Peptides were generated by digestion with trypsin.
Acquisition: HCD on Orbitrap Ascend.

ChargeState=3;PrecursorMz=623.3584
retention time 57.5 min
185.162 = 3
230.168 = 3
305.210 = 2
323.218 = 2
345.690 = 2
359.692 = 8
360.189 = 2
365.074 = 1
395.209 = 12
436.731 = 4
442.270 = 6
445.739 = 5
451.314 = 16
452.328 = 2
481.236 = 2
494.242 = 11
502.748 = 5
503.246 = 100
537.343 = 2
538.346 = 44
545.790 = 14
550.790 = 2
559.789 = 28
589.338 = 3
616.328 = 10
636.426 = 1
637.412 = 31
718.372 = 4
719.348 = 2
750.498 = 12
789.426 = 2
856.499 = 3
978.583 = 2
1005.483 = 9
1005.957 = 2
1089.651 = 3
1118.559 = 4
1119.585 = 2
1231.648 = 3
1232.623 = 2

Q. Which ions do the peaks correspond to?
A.
m/z 451.314: y_1 +K[+304.2071]
m/z 538.346: y_2 +S
m/z 637.412: y_3 +V
m/z 750.498: y_4 +L
m/z 442.270: b_1 +[+304.2071]-H
m/z 589.338: b_2 +F
m/z 718.372: b_3 +E
m/z 359.692: b_3^2
m/z 395.209: b_4^2 +A
m/z 445.739: b_5^2 +T
m/z 1005.483: b_6 +D
m/z 503.246: b_6^2
m/z 1118.559: b_7 +I
m/z 559.789: b_7^2
m/z 1231.648: b_8 +L
m/z 616.328: b_8^2
m/z 436.731: b_5-18^2
m/z 494.242: b_6-18^2
m/z 550.790: b_7-18^2
m/z 305.210: whole tag

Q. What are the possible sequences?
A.
  [+304.2071]-HFEATDILVSK[+304.2071] 0.99